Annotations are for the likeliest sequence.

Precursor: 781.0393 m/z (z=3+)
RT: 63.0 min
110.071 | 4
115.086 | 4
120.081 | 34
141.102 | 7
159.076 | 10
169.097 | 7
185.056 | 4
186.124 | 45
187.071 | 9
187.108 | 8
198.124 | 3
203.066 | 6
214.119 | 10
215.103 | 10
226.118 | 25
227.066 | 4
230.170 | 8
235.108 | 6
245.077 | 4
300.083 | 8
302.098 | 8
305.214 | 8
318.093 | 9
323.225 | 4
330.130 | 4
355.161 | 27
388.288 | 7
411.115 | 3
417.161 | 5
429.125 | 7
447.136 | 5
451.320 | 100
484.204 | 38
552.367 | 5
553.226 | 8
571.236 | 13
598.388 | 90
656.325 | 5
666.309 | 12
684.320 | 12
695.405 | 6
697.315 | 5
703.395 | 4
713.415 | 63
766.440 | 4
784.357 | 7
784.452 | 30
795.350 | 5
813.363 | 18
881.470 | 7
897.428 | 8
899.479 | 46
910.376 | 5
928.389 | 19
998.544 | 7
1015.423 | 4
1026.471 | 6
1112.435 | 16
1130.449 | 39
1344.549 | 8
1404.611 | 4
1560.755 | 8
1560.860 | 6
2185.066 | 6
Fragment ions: 451.320 (y1 +K(+304.21)), 598.388 (y2 +F), 713.415 (y3 +D), 784.452 (y4 +A), 899.479 (y5 +D), 998.544 (y6 +V), 214.119 (b2 +NV), 697.315 (b6), 897.428 (b8 +SL), 1026.471 (b9 +E), 695.405 (y3-H2O), 766.440 (y4-H2O), 881.470 (y5-H2O), 186.124 (a2), 159.076 (DA-CO internal), 185.056 (DS-H2O internal), 187.071 (DA internal), 187.108 (DV-CO internal), 198.124 (PQ-CO internal), 203.066 (DS internal), 215.103 (DV internal), 226.118 (PQ internal), 227.066 (ED-H2O internal), 245.077 (ED internal), 300.083 (DSD-H2O internal), 302.098 (DAD internal), 318.093 (DSD internal), 330.130 (DVD internal), 355.161 (PQE internal), 417.161 (DSDV internal), 447.136 (EDSD internal), 484.204 (PQEE internal), 571.236 (PQEES internal), 684.320 (PQEESL internal), 120.081 (F immonium), 305.214 (intact tag)
Peptide: NVPQEESLEDSDVDADFK(+304.21), 0.99
Mods: a TMTpro tag on K18
Mass error: +1.3 ppm
Explained intensity: 74%
Bond coverage: 10 of 17
Protein: Importin subunit alpha (Kpna3, Q56R18)
Residues: 50-67
Organism: Rattus norvegicus
Precursor neutral mass: 2340.096 Da

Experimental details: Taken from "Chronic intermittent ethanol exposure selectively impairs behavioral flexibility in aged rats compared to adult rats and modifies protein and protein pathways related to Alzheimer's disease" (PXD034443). The sample comes from Rattus norvegicus. Proteolysis: trypsin. Tandem mass spectra were obtained on Q Exactive HF.